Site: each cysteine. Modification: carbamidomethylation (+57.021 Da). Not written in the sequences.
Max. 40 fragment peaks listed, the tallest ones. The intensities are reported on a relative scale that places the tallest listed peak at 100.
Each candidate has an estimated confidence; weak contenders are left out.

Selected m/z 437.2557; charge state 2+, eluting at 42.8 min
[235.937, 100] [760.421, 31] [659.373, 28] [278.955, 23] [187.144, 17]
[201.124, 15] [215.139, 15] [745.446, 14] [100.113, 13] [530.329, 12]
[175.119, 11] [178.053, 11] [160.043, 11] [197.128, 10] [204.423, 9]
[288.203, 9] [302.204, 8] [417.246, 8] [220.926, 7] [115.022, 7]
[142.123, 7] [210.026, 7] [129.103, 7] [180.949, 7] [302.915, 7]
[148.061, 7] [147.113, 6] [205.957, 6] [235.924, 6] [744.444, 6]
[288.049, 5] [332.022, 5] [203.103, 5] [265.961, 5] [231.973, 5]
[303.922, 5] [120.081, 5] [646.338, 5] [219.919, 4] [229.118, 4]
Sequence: ITEIELR [99%]
Error: +0.1 ppm
Share of listed intensity explained: 30%
Cleavages seen: 6 of 6
Taxon: Homo sapiens
Residues whose order the peaks leave open: none
Matched peaks:
[235.937, 100][?] [760.421, 31][y6] [659.373, 28][y5] [278.955, 23][?] [187.144, 17][a2]
[201.124, 15][?] [215.139, 15][b2] [745.446, 14][?] [100.113, 13][?] [530.329, 12][y4]
[175.119, 11][y1] [178.053, 11][?] [160.043, 11][?] [197.128, 10][b2-18] [204.423, 9][?]
[288.203, 9][y2] [302.204, 8][?] [417.246, 8][y3] [220.926, 7][?] [115.022, 7][?]
[142.123, 7][?] [210.026, 7][?] [129.103, 7][?] [180.949, 7][?] [302.915, 7][?]
[148.061, 7][?] [147.113, 6][?] [205.957, 6][?] [235.924, 6][?] [744.444, 6][?]
[288.049, 5][?] [332.022, 5][?] [203.103, 5][?] [265.961, 5][?] [231.973, 5][?]
[303.922, 5][?] [120.081, 5][?] [646.338, 5][?] [219.919, 4][?] [229.118, 4][?]

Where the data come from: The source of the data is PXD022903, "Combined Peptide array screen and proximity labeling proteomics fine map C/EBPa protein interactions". This sample is of Homo sapiens origin. Sample conditions: strain: NB4; material: cells; genotype: BirA* ligase only (control); extract: neutravidin pulldown of biotinylated proteins; method: BioID, label-free DDA, Q Exactive HF-X. The digesting enzyme was trypsin. Fragmentation was carried out by HCD.